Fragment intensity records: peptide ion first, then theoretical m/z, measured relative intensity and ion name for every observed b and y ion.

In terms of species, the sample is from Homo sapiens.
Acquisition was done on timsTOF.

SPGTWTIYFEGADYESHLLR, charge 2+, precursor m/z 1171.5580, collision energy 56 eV
343.161 / 45 "b4"
529.241 / 100 "b5"
630.288 / 62 "b6"
743.372 / 48 "b7"
906.436 / 22 "b8"
917.484 / 27 "y7"
1032.511 / 47 "y8"
1160.569 / 63 "y10"
1182.547 / 9 "b10"
1425.632 / 41 "b13"
1599.744 / 74 "y13"

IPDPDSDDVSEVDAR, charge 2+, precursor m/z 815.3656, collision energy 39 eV
246.156 / 64 "y2"
423.224 / 100 "b4"
589.294 / 8 "y5"
625.283 / 44 "b6"
676.326 / 58 "y6"
775.394 / 78 "y7"
855.337 / 92 "b8"
890.421 / 41 "y8"
954.405 / 43 "b9"
1005.448 / 60 "y9"
1092.480 / 7 "y10"
1304.560 / 28 "y12"
1384.575 / 37 "b13"
1419.587 / 62 "y13"
1516.640 / 52 "y14"

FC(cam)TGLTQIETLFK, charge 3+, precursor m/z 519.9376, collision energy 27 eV
294.181 / 79 "y2"
319.181 / 50 "y5++"
508.313 / 56 "y4"
579.260 / 84 "b5"
637.356 / 100 "y5"
750.440 / 89 "y6"
979.546 / 45 "y8"

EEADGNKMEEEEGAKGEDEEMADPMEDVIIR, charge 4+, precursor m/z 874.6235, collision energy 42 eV
401.287 / 56 "y3"
486.763 / 47 "y8++"
544.276 / 81 "y9++"
615.382 / 60 "y5"
616.221 / 72 "b6"
744.316 / 58 "b7"
744.425 / 38 "y6"
875.356 / 98 "b8"
875.466 / 46 "y7"
972.518 / 20 "y8"
1039.411 / 58 "b19++"
1103.932 / 100 "b20++"

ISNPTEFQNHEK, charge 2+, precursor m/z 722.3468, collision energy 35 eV
527.257 / 70 "y4"
802.384 / 58 "y6"
931.427 / 52 "y7"
1129.527 / 100 "y9"
1243.570 / 86 "y10"
1297.581 / 60 "b11"